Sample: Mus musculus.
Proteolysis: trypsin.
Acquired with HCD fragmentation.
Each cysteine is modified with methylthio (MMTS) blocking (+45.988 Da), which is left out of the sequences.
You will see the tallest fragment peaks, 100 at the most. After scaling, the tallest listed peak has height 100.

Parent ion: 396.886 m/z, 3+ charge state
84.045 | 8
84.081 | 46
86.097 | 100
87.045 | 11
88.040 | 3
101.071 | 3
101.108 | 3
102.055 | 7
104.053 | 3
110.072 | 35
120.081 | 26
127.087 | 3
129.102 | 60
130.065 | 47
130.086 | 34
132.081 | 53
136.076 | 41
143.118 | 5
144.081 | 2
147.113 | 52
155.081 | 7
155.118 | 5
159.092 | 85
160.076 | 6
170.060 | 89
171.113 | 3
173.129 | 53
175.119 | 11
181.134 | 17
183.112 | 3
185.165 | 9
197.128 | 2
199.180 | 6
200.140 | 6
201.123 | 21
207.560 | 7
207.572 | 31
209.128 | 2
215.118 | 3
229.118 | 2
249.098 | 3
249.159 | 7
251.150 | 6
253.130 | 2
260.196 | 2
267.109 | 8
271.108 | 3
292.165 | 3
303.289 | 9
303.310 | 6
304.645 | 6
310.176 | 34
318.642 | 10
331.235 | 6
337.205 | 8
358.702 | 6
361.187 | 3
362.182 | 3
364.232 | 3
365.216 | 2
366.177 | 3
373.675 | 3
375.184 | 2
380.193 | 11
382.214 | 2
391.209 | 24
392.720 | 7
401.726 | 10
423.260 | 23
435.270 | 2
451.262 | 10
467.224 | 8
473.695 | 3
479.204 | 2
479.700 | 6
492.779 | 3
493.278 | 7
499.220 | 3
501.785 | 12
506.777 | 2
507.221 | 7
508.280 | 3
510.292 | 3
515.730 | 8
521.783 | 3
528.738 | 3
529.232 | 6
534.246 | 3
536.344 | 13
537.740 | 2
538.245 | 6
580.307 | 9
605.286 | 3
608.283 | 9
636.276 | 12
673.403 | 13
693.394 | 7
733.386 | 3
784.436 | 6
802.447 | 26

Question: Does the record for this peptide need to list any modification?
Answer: No reportable modification.

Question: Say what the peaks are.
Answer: 84.045 imm. E-H2O; 84.081 imm. K-NH3; 86.097 imm. L/I; 101.108 imm. K; 102.055 imm. E; 110.072 imm. H; 129.102 y1-H2O; 130.086 y1-NH3; 136.076 imm. Y; 147.113 y1; 159.092 imm. W; 173.129 TV-CO internal; 183.112 TV-H2O internal; 201.123 TV internal; 229.118 VE internal; 249.098 EH-H2O internal; 251.150 HI internal; 267.109 EH internal; 292.165 y2-H2O; 310.176 y2; 337.205 y5(2+); 362.182 EHI-H2O internal; 364.232 HII internal; 366.177 VEH internal; 380.193 EHI internal; 391.209 precursor-NH3(3+); 392.720 y6-H2O(2+); 401.726 y6(2+); 423.260 y3; 451.262 y7(2+); 467.224 TVEH internal; 492.779 y8-H2O(2+); 493.278 EHII internal; 501.785 y8(2+); 536.344 y4; 673.403 y5; 784.436 y6-H2O; 802.447 y6

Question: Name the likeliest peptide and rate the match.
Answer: WTVEHIIYK (confidence 0.99)

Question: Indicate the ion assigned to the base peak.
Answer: Identity of m/z 86.097: imm. L/I - the immonium ion of leucine or isoleucine.